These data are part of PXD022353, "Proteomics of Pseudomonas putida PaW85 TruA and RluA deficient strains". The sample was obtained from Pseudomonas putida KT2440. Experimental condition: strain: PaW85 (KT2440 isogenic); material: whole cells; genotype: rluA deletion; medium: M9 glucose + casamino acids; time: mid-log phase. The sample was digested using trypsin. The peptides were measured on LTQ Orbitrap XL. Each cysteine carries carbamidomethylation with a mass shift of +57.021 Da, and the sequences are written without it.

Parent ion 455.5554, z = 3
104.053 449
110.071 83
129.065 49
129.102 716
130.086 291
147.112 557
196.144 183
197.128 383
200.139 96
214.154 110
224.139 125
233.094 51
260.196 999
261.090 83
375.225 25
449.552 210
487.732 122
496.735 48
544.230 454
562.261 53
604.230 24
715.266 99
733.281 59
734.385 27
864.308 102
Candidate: QLMEECAKDIK, 99%
PTMs: only the fixed ones | Molecular formula: C56H97N15O20S2 | Theoretical neutral mass: 1363.6476 Da | Mass error: -2.3 ppm | Explained intensity: 82% | Bond coverage: 6 of 10 | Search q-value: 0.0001 | Source protein: Glutarate-semialdehyde dehydrogenase (davD, Q88RC0) | Location: 240-250 | Organism: Pseudomonas putida | Neutral mass: 1363.644 Da | Stretches of unproven order: Q1-L2, C6-K8
Labelled peaks:
104.053 449 immonium M
110.071 83 ?
129.065 49 ?
129.102 716 y1-H2O
130.086 291 y1-NH3
147.112 557 y1
196.144 183 ?
197.128 383 ?
200.139 96 int AK
214.154 110 a2
224.139 125 b2-H2O
233.094 51 int ME-CO
260.196 999 y2
261.090 83 int ME
375.225 25 y3
449.552 210 p-H2O+++
487.732 122 y8-H2O++
496.735 48 y8++
544.230 454 b9-H2O++
562.261 53 y9++
604.230 24 ?
715.266 99 ?
733.281 59 ?
734.385 27 y6
864.308 102 ?